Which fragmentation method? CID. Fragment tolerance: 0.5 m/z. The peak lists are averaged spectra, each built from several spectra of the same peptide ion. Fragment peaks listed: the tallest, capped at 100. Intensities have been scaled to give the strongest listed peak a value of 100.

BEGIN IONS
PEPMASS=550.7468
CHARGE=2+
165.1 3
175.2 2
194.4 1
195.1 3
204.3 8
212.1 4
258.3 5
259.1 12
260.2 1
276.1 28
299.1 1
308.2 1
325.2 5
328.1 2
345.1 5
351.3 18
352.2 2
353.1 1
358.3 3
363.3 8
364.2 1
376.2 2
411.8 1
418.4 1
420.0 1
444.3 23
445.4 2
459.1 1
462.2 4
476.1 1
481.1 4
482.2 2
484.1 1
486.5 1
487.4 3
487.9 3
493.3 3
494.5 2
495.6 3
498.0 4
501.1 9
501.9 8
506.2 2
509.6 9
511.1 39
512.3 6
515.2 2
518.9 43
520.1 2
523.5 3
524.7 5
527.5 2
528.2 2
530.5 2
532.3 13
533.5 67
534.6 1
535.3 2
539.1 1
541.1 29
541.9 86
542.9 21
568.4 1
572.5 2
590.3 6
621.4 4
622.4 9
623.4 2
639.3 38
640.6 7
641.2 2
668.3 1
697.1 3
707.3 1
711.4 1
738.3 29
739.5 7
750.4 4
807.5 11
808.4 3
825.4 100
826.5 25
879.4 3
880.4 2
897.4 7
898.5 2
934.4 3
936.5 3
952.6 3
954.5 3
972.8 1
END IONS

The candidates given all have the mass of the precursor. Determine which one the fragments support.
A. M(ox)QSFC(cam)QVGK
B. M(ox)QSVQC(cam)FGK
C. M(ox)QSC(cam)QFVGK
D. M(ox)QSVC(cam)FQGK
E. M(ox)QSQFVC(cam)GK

Final answer: B, M(ox)QSVQC(cam)FGK. The counts of b and y ions that match are 7 for A, 13 for B, 8 for C, 10 for D and 8 for E.

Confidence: 0.99
Fragment ions: 825.4 = y7, 541.9 = precursor-H2O(2+), 511.1 = y4, 639.3 = y5, 738.3 = y6, 276.1 = b2, 826.5 = y7 M+1, 444.3 = b4-H2O, 351.3 = y3, 259.1 = b2-NH3, 807.5 = y7-H2O, 622.4 = y5-NH3, 204.3 = y2, 363.3 = b3, 897.4 = b7, 512.3 = y4 M+1, 590.3 = b5, 345.1 = b3-H2O, 462.2 = b4, 750.4 = b6, 954.5 = b8, 879.4 = b7-H2O, 445.4 = b4-H2O M+1, 352.2 = y3 M+1, 623.4 = y5-NH3 M+1, 898.5 = b7 M+1, 364.2 = b3 M+1